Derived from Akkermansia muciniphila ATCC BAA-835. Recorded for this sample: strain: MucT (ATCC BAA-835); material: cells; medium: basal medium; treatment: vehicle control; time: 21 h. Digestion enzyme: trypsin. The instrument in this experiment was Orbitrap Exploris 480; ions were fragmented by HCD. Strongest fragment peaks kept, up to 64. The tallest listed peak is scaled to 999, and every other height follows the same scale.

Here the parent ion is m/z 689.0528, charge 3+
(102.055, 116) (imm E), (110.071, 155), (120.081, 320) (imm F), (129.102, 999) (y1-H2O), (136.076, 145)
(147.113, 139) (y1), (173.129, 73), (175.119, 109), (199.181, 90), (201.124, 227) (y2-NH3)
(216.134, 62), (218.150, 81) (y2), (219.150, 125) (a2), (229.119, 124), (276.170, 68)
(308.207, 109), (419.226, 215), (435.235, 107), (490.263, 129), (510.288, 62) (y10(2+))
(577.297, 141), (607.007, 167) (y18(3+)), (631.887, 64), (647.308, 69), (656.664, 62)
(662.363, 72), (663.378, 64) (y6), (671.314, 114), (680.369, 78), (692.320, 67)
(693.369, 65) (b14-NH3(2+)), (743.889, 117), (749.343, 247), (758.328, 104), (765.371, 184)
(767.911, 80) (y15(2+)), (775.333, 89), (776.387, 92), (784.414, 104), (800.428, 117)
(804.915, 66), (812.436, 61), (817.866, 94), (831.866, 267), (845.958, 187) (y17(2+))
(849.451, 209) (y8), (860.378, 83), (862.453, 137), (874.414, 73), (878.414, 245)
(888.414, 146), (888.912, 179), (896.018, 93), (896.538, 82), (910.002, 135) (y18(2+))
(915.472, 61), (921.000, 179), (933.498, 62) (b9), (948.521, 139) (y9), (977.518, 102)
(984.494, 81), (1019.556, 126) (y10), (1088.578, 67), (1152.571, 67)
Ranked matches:
#1 VFKGVSLDSLAVGEKSMVAK (99%)
Modifications: none; Precursor mass error: +3.7 ppm; Taxon: Akkermansia muciniphila; Neutral mass: 2064.137 Da